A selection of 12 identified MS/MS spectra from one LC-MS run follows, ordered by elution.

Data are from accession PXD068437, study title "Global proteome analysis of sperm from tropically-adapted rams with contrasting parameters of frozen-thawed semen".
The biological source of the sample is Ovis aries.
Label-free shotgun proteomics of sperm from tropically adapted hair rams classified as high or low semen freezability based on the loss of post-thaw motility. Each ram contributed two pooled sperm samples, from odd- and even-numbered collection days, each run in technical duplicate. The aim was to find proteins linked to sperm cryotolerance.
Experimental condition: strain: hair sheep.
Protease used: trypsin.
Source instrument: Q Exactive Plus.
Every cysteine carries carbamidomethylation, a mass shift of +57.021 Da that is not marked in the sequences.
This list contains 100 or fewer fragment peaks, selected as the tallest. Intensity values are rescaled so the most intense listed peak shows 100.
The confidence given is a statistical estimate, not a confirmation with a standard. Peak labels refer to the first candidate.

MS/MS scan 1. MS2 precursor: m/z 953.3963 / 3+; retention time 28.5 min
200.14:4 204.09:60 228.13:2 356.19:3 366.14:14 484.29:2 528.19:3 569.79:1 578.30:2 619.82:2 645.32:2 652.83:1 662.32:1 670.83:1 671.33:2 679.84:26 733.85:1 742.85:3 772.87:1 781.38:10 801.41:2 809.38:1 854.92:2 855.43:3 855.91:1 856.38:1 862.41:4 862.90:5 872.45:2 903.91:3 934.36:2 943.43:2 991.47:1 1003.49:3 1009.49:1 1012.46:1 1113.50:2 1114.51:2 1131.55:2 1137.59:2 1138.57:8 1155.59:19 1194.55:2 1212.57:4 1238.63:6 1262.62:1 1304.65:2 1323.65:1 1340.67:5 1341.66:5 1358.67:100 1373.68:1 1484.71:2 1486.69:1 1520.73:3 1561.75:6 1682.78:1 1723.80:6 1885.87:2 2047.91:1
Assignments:
y4	484.29
b2 +NL	228.13
b3 +Q	356.19
b7	809.38
b9 +TV	1009.49
b9-H2O	991.47
a2	200.14
oxonium HexNAc	204.09
oxonium HexHexNAc	366.14
oxonium Hex2HexNAc	528.19
Y0(2+)	578.30
Y1(2+)	679.84
Y2(2+)	781.38
Y3(2+)	862.41
Y4(2+)	943.43
Y0	1155.59
Y1	1358.67
Y2	1561.75
Y3	1723.80
Y4	1885.87
Y5	2047.91
Y3(2+)+i	862.90
Best candidate: NLQMAN[Glycan:HexNAc2Hex8]HTVK, probability 90%

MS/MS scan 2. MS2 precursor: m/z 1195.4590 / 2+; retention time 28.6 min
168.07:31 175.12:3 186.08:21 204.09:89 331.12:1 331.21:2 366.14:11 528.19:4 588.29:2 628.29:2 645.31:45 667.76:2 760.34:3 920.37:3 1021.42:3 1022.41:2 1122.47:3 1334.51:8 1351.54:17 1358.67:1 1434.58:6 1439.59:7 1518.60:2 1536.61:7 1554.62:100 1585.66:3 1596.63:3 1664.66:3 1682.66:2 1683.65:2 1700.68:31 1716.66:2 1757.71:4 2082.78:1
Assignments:
y1 +R	175.12
y3 +GV	331.21
y5 +PC	588.29
y6 +G	645.31
y7 +D	760.34
y8 +C	920.37
y9 +T	1021.42
y10 +T	1122.47
b3 +DNT	331.12
y6-NH3	628.29
oxonium HexNAc-2H2O	168.07
oxonium HexNAc-H2O	186.08
oxonium HexNAc	204.09
oxonium HexHexNAc	366.14
oxonium Hex2HexNAc	528.19
Y0	1351.54
Y1	1554.62
Y1+Fuc	1700.68
Y2	1757.71
Best candidate: DN[Glycan:HexNAc2Hex3Fuc1]TTCDGPCGVR, probability 90%

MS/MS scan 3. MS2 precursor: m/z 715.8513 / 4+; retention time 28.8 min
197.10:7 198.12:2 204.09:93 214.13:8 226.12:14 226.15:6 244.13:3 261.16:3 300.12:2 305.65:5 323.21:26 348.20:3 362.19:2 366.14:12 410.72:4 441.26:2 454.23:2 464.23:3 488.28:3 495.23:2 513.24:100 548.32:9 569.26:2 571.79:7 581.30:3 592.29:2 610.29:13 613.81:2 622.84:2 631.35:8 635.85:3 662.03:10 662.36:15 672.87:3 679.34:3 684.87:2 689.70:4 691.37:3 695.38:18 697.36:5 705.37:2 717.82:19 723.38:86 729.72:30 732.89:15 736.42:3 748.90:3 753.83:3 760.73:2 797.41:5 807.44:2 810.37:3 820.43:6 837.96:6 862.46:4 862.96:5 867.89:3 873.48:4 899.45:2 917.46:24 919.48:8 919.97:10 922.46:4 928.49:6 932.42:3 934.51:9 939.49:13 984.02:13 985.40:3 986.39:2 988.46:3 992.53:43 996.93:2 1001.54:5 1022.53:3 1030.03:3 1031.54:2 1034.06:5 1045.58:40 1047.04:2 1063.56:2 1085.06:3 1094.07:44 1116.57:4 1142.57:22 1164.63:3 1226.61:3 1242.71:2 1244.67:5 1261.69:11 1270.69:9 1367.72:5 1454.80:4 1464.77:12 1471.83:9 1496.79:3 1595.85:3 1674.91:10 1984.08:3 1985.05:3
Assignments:
y2 +NK	261.16
y4 +VQ	488.28
y8	939.49
y10 +PK	1164.63
y11 +P	1261.69
y11(2+)	631.35
y13 +PL	1471.83
y13(2+)	736.42
b2 +GR	214.13
b5 +PSD	513.24
b6 +P	610.29
b6(2+)	305.65
b7 +L	723.38
b7(2+)	362.19
b8 +P	820.43
b8(2+)	410.72
b10 +PK	1045.58
b12 +PQ	1270.69
b12(2+)	635.85
b14 +PE	1496.79
b14(2+)	748.90
b15 +V	1595.85
b16(2+) +Q	862.46
b17(2+) +N	919.48
y2-NH3	244.13
y8-NH3	922.46
y11-NH3(2+)	622.84
y13-NH3	1454.80
b2-NH3	197.10
b5-H2O	495.23
b7-H2O	705.37
a7	695.38
oxonium HexNAc	204.09
oxonium HexHexNAc	366.14
Y0(3+)	662.03
Y4(4+)	679.34
Y1(3+)	729.72
Y2(3+)	797.41
Y0(2+)	992.53
Y1(2+)	1094.07
internal-PQ-CO	198.12
internal-PQ	226.12
internal-PK	226.15
internal-PSD	300.12
internal-PPK	323.21
internal-QPEV	454.23
internal-PPKPQ	548.32
Y0(3+)+i	662.36
b16(2+)+i	862.96
b17(2+)+i	919.97
Best candidate: GRPSDPLPPKPQPEVQNK with an N-glycan of about 876 Da, composition not settled, probability 90%

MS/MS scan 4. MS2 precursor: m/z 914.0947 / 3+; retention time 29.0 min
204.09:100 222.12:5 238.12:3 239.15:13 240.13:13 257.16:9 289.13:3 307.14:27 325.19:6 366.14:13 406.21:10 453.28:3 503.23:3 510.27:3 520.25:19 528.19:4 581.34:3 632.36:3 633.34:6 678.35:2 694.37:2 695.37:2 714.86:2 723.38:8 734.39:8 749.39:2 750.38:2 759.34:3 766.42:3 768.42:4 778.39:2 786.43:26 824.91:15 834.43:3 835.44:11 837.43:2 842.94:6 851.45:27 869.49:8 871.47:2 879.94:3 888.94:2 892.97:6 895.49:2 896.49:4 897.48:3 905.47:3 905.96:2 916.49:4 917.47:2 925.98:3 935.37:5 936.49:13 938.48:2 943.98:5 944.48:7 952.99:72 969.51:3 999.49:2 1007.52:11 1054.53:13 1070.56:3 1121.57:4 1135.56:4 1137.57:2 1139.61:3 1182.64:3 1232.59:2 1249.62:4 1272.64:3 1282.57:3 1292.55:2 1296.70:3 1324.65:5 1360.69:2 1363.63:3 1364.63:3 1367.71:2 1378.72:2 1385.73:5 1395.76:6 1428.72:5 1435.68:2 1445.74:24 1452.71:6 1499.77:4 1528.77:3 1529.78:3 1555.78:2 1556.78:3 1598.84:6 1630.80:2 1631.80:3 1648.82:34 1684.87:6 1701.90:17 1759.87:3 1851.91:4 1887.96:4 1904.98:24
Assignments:
y2 +CK	307.14
y3 +V	406.21
y4 +N	520.25
y5 +I	633.34
y6 +T	734.39
y7 +T	835.44
y8 +T	936.49
y9 +A	1007.52
y10 +N	1121.57
y11 +Q	1249.62
y13 +PV	1445.74
y13(2+)	723.38
b2 +KQ	257.16
b4 +PV	453.28
b5 +Q	581.34
b7 +NA	766.42
b11	1182.64
b12 +N	1296.70
b13 +V	1395.76
b14 +C	1555.78
b14(2+)	778.39
y2-H2O	289.13
y4-NH3	503.23
y11-NH3	1232.59
y13-NH3	1428.72
y13-NH3(2+)	714.86
y14-NH3	1556.78
b2-H2O	239.15
b2-NH3	240.13
b6-NH3	678.35
b7-NH3	749.39
b13-NH3	1378.72
oxonium HexNAc	204.09
oxonium HexHexNAc	366.14
oxonium Hex2HexNAc	528.19
Y0(2+)	851.45
Y1(2+)	952.99
Y2(2+)	1054.53
Y3(2+)	1135.56
Y0	1701.90
Y1	1904.98
internal-QPV	325.19
internal-PVQNA	510.27
Best candidate: KQPVQNATTTINVCK plus an N-glycan near 1038 Da; its composition is open, probability 90%

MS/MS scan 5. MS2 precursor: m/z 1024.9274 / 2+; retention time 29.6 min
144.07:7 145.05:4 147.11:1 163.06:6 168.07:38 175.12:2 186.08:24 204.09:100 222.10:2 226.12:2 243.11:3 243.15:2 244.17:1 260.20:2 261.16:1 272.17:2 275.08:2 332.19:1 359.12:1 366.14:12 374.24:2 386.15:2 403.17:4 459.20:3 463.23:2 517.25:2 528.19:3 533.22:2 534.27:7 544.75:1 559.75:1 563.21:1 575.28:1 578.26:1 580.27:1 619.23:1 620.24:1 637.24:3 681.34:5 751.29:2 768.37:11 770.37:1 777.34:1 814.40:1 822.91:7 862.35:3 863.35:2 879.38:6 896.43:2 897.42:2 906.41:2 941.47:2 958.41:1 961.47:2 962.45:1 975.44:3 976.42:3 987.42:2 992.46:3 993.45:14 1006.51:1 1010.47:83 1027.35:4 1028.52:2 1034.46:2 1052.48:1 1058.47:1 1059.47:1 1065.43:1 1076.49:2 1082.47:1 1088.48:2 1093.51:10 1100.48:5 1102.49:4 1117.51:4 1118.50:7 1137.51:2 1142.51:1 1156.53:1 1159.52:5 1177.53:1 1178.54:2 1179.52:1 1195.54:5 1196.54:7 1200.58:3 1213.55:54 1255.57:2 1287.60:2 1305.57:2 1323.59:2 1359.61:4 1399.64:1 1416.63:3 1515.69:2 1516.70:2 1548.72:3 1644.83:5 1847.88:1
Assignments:
y2 +KI	260.20
y3 +N	374.24
y4 +C	534.27
y5 +F	681.34
y6 +S	768.37
y7 +Q	896.43
b2 +NQ	243.11
b5 +SFC	637.24
b6 +N	751.29
b7 +K	879.38
y4-NH3	517.25
b4-H2O	459.20
b5-H2O	619.23
b7-NH3	862.35
oxonium HexNAc fragment	144.07
oxonium HexNAc-2H2O	168.07
oxonium HexNAc-H2O	186.08
oxonium HexNAc	204.09
oxonium HexHexNAc	366.14
oxonium Hex2HexNAc	528.19
Y0	1010.47
Y1	1213.55
Y1+Fuc	1359.61
Y2	1416.63
internal-NK	243.15
internal-CN	275.08
internal-CNK	403.17
Best candidate: N[Glycan:HexNAc2Hex3Fuc1]QSFCNKI, probability 90%

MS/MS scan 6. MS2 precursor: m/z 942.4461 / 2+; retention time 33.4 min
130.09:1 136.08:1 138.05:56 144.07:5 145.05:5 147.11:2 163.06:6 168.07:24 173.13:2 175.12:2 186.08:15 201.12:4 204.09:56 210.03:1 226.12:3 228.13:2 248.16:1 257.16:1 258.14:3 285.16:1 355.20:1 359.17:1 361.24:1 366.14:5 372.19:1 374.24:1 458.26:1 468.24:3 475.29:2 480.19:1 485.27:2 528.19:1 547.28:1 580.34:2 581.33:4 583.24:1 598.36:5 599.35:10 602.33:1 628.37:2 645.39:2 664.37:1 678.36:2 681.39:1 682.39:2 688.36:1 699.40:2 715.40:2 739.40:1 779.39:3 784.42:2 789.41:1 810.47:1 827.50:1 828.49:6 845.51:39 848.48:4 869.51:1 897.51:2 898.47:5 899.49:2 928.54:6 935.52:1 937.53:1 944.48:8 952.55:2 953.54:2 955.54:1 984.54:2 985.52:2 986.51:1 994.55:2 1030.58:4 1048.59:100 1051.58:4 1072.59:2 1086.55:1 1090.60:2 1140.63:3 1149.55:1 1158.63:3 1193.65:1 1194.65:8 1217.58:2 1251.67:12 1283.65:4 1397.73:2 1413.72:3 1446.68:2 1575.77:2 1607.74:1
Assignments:
y1 +K	147.11
y2 +T	248.16
y3 +L	361.24
y4 +N	475.29
y6 +GL	645.39
b2 +SL	201.12
b3 +G	258.14
b5 +LN	485.27
b6 +L	598.36
b7 +T	699.40
y1-NH3	130.09
y4-NH3	458.26
y6-NH3	628.37
b5-NH3	468.24
b6-H2O	580.34
b6-NH3	581.33
b7-H2O	681.39
a2	173.13
oxonium HexNAc fragment	138.05
oxonium HexNAc fragment	144.07
oxonium HexNAc-2H2O	168.07
oxonium HexNAc-H2O	186.08
oxonium HexNAc	204.09
oxonium HexHexNAc	366.14
oxonium Hex2HexNAc	528.19
Y0	845.51
Y1	1048.59
Y1+Fuc	1194.65
Y2	1251.67
Y2+Fuc	1397.73
Y3	1413.72
Y4	1575.77
internal-LN	228.13
internal-GLN	285.16
Best candidate: SLGLN[Glycan:HexNAc2Hex3Fuc1]LTK, probability 90%

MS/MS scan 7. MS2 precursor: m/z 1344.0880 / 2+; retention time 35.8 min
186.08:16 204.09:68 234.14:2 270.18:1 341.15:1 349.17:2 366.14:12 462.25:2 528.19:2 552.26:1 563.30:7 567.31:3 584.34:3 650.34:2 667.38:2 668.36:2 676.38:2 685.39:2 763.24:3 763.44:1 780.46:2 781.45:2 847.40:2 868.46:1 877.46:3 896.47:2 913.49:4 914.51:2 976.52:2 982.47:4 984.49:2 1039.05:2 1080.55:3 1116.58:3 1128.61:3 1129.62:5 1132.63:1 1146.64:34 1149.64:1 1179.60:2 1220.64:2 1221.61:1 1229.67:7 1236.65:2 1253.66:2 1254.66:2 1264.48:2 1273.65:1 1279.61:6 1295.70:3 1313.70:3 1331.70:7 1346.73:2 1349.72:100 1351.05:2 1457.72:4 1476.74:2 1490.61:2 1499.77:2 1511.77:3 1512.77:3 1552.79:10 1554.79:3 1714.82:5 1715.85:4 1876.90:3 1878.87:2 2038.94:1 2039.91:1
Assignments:
y2 +SK	234.14
y3 +D	349.17
y4 +L	462.25
y5 +T	563.30
y6 +L	676.38
y8 +SN	877.46
y9 +V	976.52
b3 +GLV	270.18
b6 +SNL	584.34
b7 +T	685.39
b9 +LD	913.49
b6-NH3	567.31
b7-H2O	667.38
b7-NH3	668.36
b8-H2O	780.46
b8-NH3	781.45
b9-NH3	896.47
oxonium HexNAc-H2O	186.08
oxonium HexNAc	204.09
oxonium HexHexNAc	366.14
oxonium Hex2HexNAc	528.19
Y0	1146.64
Y1	1349.72
Y2	1552.79
Y3	1714.82
Y4	1876.90
Y5	2038.94
Best candidate: GLVSN[Glycan:HexNAc2Hex7]LTLDSK, probability 90%

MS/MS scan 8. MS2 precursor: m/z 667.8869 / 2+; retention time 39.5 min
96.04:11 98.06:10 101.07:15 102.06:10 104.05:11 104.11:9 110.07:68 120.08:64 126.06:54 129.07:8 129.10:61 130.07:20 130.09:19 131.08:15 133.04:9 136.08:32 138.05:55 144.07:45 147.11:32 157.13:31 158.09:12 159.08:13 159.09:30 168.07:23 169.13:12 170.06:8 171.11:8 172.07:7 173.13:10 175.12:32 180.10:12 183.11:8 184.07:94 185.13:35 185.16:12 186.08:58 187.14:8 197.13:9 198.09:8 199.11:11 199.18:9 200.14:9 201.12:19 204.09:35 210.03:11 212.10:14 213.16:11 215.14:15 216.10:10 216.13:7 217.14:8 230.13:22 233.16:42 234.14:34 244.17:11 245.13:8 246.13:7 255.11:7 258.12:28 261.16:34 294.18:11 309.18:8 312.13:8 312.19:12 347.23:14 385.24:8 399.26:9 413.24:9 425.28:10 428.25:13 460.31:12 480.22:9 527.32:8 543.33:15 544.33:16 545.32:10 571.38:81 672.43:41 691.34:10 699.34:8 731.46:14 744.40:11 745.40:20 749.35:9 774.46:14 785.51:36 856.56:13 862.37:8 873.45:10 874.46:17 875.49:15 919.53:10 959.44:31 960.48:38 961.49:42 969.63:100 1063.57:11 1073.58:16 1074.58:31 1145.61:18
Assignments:
y1 +K	147.11
y5	571.38
y6 +T	672.43
y7 +I	785.51
b2 +LA	185.13
b4 +IT	399.26
y1-H2O	129.10
y1-NH3	130.09
a2	157.13
oxonium HexNAc fragment	138.05
oxonium HexNAc fragment	144.07
oxonium HexNAc-2H2O	168.07
oxonium HexNAc-H2O	186.08
oxonium HexNAc	204.09
Y0	969.63
internal-ITP-H2O	294.18
internal-ITP	312.19
internal-ITPT	413.24
internal-PTII	425.28
Best candidate: LAITPTIIK plus O-linked sugar of composition HexNAc1Hex1 (+365.132 Da), site not determined, probability 90%

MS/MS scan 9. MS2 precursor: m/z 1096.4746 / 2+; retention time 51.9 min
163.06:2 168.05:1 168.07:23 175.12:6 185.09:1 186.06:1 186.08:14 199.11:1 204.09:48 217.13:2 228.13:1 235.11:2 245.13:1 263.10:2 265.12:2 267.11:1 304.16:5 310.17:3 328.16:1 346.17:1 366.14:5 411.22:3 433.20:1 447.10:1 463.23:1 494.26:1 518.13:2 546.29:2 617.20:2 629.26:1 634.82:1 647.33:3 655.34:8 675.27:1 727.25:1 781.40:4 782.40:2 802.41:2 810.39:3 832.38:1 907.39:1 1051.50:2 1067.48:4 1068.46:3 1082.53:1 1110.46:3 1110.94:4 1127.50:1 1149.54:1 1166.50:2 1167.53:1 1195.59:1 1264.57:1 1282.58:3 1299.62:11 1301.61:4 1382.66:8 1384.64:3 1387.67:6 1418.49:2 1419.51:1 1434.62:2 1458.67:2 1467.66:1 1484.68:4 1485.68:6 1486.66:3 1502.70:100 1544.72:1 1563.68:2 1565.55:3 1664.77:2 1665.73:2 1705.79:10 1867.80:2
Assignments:
y1 +R	175.12
y2 +E	304.16
y3 +E	433.20
y4 +L	546.29
y5 +T	647.33
y6 +Y	810.39
b2 +DF	263.10
a2	235.11
oxonium HexNAc-2H2O	168.07
oxonium HexNAc-H2O	186.08
oxonium HexNAc	204.09
oxonium HexHexNAc	366.14
Y0	1299.62
Y1	1502.70
Y2	1705.79
Y3	1867.80
internal-LN	228.13
internal-YT	265.12
Best candidate: DFLN[Glycan:HexNAc2Hex3]YTLEER, probability 90%

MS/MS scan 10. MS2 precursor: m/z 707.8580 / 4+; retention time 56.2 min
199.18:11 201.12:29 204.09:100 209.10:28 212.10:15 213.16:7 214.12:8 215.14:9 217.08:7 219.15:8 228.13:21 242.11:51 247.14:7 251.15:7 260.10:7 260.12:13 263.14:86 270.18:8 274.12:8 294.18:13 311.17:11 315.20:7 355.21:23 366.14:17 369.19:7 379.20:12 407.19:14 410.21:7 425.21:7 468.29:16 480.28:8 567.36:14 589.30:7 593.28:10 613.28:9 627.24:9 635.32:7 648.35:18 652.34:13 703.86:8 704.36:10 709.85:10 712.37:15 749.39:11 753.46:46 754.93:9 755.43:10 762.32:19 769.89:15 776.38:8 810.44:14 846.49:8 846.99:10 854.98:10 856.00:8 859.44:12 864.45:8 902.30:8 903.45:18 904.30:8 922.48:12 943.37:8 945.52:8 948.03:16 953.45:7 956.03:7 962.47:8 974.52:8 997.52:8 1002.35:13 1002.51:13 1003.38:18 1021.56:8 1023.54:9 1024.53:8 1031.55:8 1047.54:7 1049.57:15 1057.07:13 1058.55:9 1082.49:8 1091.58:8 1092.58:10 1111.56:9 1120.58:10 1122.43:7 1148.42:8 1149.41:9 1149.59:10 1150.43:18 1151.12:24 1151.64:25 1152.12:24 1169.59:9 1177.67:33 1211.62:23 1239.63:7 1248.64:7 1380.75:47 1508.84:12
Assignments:
y3 +HAK	355.21
y4 +L	468.29
y5 +V	567.36
y7 +SV	753.46
y11	1177.67
y15(2+)	846.49
b3 +STA	260.12
b4 +F	407.19
b5 +W	593.28
y2-NH3	201.12
b3-H2O	242.11
a4	379.20
oxonium HexNAc	204.09
oxonium HexHexNAc	366.14
Y0(2+)	1049.57
Y1(2+)	1151.12
internal-PNNV	425.21
y15(2+)+i	846.99
Best candidate: STAFWSIKPNN[Glycan:HexNAc2Hex2]VSVVLHAK, probability 90%

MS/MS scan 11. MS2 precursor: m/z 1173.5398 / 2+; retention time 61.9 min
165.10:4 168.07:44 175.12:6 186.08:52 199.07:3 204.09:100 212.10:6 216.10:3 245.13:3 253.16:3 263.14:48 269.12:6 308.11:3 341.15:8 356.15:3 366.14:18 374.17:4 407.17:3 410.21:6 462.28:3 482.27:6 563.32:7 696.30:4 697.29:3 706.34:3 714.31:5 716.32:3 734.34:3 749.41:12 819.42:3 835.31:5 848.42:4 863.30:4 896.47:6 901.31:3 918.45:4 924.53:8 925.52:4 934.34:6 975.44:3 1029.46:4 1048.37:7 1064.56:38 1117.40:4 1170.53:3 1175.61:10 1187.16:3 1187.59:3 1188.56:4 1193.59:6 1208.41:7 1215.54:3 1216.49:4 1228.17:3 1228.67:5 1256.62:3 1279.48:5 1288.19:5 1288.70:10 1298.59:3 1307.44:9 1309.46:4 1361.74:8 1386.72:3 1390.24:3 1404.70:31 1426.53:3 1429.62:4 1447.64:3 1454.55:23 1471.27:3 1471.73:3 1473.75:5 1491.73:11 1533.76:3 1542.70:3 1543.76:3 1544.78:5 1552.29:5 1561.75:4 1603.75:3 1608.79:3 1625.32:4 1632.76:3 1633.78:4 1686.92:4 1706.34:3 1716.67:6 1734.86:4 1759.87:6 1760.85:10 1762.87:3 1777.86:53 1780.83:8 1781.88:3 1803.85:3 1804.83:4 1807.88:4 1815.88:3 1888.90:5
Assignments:
y4	462.28
y5 +T	563.32
y6 +W	749.41
y7 +F	896.47
y9 +PA	1064.56
y10 +E	1193.59
y12 +PN	1404.70
y13 +S	1491.73
b4	374.17
b7 +PNE	714.31
b10 +PAF	1029.46
b11 +W	1215.54
b13 +TM	1447.64
y10-H2O	1175.61
y13-H2O	1473.75
b3-H2O	269.12
b4-H2O	356.15
b7-H2O	696.30
b7-NH3	697.29
b12-H2O	1298.59
b13-H2O	1429.62
b14-H2O	1542.70
oxonium HexNAc-2H2O	168.07
oxonium HexNAc-H2O	186.08
oxonium HexNAc	204.09
oxonium HexHexNAc	366.14
Y0	1777.86
internal-PN	212.10
internal-QS	216.10
internal-PNE	341.15
internal-PAFWTM	734.34
Best candidate: GTQSPNEPAFWTMLAK + O-linked sugar of composition HexNAc2Hex1 (+568.212 Da) (site open), probability 90%

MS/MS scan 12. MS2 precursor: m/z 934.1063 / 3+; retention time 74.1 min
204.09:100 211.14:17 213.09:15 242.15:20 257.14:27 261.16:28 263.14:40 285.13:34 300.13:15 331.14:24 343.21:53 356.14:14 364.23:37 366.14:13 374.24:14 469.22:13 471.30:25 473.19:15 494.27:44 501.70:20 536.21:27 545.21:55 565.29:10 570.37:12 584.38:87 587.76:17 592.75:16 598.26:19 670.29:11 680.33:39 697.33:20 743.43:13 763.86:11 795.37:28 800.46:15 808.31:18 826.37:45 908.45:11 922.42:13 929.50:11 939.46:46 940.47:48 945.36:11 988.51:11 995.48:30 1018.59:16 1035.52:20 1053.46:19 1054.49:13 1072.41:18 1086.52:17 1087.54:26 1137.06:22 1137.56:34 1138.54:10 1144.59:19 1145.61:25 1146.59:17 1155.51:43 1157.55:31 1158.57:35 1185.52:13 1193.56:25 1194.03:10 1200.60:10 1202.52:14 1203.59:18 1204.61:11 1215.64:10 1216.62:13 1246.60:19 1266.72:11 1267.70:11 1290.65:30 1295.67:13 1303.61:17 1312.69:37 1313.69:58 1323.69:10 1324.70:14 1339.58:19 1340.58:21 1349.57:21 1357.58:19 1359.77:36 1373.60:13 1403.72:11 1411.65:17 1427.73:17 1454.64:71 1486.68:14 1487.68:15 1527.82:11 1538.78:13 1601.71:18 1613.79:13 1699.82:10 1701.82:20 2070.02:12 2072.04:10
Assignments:
y2 +NK	261.16
y3 +L	374.24
y5 +PL	584.38
y9	1018.59
y11 +TF	1266.72
b12	1373.60
b13 +L	1486.68
oxonium HexNAc	204.09
oxonium HexHexNAc	366.14
Y0(2+)	1035.52
Y1(2+)	1137.06
Y0	2070.02
Y1(2+)+i	1137.56
b13+i	1487.68
Best candidate: TTDDKN[Glycan:HexNAc2Hex2]ETFSSFLPLLNK, probability 90%